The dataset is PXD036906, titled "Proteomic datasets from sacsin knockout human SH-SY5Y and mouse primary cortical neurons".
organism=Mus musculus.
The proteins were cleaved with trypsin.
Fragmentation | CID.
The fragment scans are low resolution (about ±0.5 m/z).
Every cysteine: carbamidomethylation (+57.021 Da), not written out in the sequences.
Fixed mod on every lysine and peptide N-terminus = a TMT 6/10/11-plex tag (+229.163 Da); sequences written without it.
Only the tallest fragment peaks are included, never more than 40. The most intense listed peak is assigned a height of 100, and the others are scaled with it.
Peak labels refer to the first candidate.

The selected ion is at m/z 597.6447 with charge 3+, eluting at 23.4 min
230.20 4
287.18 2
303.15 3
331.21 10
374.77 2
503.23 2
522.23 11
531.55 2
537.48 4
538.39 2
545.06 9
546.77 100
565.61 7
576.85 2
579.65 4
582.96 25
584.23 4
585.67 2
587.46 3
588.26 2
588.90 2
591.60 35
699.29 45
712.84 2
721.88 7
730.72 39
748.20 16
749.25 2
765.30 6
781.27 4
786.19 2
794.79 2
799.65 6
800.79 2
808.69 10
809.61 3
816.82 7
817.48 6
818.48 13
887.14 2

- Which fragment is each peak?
  * 748.20 = y7
* 546.77 = y10²⁺
* 730.72 = y14²⁺
* 331.21 = b1
* 584.23 = b4
* 699.29 = b5
* 522.23 = b8²⁺
* 765.30 = b13²⁺
* 808.69 = b14²⁺
* 712.84 = b12-H2O²⁺
* 303.15 = a1
* 591.60 = precursor-H2O³⁺
* 749.25 = y7 13C

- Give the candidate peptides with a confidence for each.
  TPGVDSTRPNSTSSR
ID confidence: 0.99
Next best: none in contention